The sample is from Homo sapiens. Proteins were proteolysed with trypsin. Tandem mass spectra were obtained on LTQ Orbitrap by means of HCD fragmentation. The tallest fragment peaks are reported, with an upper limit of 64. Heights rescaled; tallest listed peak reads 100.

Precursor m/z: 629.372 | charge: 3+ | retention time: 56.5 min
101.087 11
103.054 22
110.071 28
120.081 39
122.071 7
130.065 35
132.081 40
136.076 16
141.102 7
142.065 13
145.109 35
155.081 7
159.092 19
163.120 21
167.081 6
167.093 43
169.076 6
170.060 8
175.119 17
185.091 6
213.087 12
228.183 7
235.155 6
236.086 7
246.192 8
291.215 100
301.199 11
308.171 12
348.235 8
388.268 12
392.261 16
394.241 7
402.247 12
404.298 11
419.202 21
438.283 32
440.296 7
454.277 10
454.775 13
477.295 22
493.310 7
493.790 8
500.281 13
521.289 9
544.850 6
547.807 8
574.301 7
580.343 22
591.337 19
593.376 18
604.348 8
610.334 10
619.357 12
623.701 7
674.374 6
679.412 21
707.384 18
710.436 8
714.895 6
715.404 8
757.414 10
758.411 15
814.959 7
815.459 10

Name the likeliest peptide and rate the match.
(+144.10)-LLSGGNTLH(+57.02)LVSTTK(+144.10) (confidence 0.90)

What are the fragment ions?
291.215 [y1]; 392.261 [y2]; 493.310 [y3]; 580.343 [y4]; 679.412 [y5]; 493.790 [y7++]; 714.895 [y12++]; 758.411 [y13++]; 814.959 [y14++]; 547.807 [b9++]; 604.348 [b10++]; 440.296 [b3-H2O]; 623.701 [parent-NH3+++]; 110.071 [immonium H]; 145.109 [cleaved tag]; 715.404 [y12++ isotope]; 815.459 [y14++ isotope]

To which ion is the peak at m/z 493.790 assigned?
The annotation at m/z 493.790 is y7++, which stands for the last 7 residues (HLVSTTK), charge 2+.

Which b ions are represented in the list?
b9 and b10.